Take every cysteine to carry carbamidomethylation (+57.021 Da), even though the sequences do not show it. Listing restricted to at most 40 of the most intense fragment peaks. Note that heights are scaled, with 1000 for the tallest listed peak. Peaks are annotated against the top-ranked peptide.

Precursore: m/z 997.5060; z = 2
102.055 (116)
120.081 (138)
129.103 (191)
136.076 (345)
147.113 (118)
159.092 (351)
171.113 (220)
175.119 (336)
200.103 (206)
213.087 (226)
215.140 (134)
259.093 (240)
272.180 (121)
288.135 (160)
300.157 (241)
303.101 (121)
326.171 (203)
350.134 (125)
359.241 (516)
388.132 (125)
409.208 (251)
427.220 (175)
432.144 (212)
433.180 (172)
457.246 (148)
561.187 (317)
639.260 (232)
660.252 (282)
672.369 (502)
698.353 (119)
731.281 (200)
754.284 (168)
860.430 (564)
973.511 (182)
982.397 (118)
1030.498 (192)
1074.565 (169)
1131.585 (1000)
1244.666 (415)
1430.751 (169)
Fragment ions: y1 +R = 175.119, y3 +AL = 359.241, y6 +PTD = 672.369, y8 +GM = 860.430, y9 +L = 973.511, y10 +T = 1074.565, y11 +G = 1131.585, y12 +I = 1244.666, y13 +W = 1430.751, b2 +LG = 171.113, b3 +E = 300.157, y4-NH3 = 457.246, internal TL = 215.140, internal TW = 288.135, internal GEY = 350.134, imm. E = 102.055, imm. Y = 136.076, imm. W = 159.092
Call: LGEYTWIGTLGMPTDALR
How sure: secure
Alternatives: none found
Mods: none
Elemental formula: C90H140N22O27S
Matched intensity: 58%
Bonds covered: 11 of 17
Protein match: Trehalose phosphate synthase (NCU00793, Q7SFT8)
Protein positions: 187-204
Measured neutral mass: 1992.997 Da
Residues whose order the peaks leave open: L1-G2, Y4-T5, G11-M12, P13-D15, A16-L17

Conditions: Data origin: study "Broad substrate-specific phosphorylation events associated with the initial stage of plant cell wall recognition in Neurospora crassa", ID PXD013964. The analysed material came from Neurospora crassa. Sample details: strain: FGSC 2489; genotype: wild type; medium: Vogel's salts, pre-grown on 2% sucrose; treatment: D-galacturonic acid + L-rhamnose; dose: 1 mM each; time: 2 minute. Digest: trypsin. Instrument: Q Exactive.